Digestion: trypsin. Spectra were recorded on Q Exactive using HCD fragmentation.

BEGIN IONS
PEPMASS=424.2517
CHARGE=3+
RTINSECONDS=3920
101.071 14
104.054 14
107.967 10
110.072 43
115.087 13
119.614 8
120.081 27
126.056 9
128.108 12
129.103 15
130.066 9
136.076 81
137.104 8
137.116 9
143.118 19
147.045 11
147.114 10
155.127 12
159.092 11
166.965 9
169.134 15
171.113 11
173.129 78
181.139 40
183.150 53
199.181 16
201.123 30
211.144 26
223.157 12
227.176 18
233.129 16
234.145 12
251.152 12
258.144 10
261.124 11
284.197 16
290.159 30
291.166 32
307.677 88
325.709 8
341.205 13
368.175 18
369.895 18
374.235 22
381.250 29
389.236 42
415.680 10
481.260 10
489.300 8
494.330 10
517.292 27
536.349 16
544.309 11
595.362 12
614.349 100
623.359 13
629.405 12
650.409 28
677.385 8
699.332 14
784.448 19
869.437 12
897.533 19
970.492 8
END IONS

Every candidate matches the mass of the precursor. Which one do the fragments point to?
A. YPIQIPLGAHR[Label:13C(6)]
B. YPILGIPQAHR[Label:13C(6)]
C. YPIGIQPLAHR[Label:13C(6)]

Answer: B
Matches among the b and y ions: 4 for A, 9 for B and 5 for C.

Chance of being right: 99%
Fragment annotation:
Imm-Q 101.071
Imm-H 110.072
Imm-Y 136.076
y1 181.139
a2 233.129
b2 261.124
internal ILG 284.197
y5(2+) 307.677
y10(3+) 369.895
internal PILG 381.250
y3 389.236
y4 517.292
b5 544.309
y5 614.349
y7 784.448
y8 897.533